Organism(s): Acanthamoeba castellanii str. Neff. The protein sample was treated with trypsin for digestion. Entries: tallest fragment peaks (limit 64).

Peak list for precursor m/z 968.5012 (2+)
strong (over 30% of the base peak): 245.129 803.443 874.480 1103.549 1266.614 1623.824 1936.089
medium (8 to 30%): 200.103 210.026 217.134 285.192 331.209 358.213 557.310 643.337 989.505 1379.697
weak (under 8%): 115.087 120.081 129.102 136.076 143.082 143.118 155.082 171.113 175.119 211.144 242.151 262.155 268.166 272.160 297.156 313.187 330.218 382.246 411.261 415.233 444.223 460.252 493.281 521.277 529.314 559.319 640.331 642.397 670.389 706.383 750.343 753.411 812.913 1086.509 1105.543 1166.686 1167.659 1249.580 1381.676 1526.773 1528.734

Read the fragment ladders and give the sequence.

A precursor at m/z 968.5012 with charge 2+ means a neutral mass of 1934.988 Da.

y ladder, read from the C-terminal end, beginning with water plus a proton (19.018):
y1 175.119: +156.101 = R
y? 331.209: +156.090 = a mass that would fit R, or G + V
y? 460.252: +129.043 = E
y? 559.319: +99.067 = V
y? 706.383: +147.064 = F
y? 803.443: +97.060 = P
y? 874.480: +71.037 = A
y? 989.505: +115.025 = D
y? 1103.549: +114.044 = N
y? 1266.614: +163.065 = Y
y? 1379.697: +113.083 = L/I
y? 1526.773: +147.076 = F
y? 1623.824: +97.051 = P
Remainder from the last y ion to MH+: 312.17 = an unresolved gap

Starting from a proton (1.007), the b series reads from the N-terminus:
b2 143.082: +142.075 = possibly A + A
b3 200.103: +57.021 = G
b4 313.187: +113.084 = L/I
b6 557.310: +244.123 = a mass that would fit F + P, or L/I + M
b7 670.389: +113.079 = L/I

What the steps support is <gap 142.075>GLPFLYNDAPFVE<gap 156.090>R; they leave the rest open. Any L could be I.

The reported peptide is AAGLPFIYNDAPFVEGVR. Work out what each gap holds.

- AA: calculated 142.074, observed 142.075
- GV: calculated 156.090, observed 156.090
Total: 1934.989 Da calculated, 1934.988 Da from the precursor.

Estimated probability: 99%
What each peak is: 115.087 a2; 120.081 immonium F; 136.076 immonium Y; 143.082 b2; 143.118 internal-GL-CO; 171.113 internal-GL; 175.119 y1; 200.103 b3; 211.144 internal-LP; 217.134 internal-PF-CO; 242.151 internal-AGL; 245.129 internal-PF; 268.166 internal-GLP; 285.192 a4; 313.187 b4; 331.209 y3; 358.213 internal-LPF; 415.233 internal-GLPF; 460.252 y4; 521.277 internal-PFIY; 529.314 a6; 557.310 b6; 559.319 y5; 642.397 a7; 670.389 b7; 706.383 y6; 750.343 internal-PFIYND; 803.443 y7; 874.480 y8; 989.505 y9; 1103.549 y10; 1249.580 y11-NH3; 1266.614 y11; 1379.697 y12; 1526.773 y13; 1623.824 y14